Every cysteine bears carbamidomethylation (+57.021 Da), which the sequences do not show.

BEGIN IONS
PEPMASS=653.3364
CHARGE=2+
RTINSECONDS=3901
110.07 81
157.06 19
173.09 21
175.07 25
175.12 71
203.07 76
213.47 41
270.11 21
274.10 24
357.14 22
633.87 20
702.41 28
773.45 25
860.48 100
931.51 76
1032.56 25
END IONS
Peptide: SDATASATALLER - 99%
Calculated mass: 1304.6572 Da | Matched intensity: 73%
Fragment ions: 173.09 int AT | 175.07 a2+ | 175.12 y1+ | 203.07 b2+ | 274.10 b3+ | 357.14 b4-H2O+ | 702.41 y6+ | 773.45 y7+ | 860.48 y8+ | 931.51 y9+ | 1032.56 y10+

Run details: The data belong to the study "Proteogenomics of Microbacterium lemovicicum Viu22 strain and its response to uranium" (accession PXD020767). Sampled organism(s): Microbacterium sp. LEw-1055. Conditions of this sample: strain: Viu22. Proteins were digested with trypsin. Instrument: Q Exactive HF.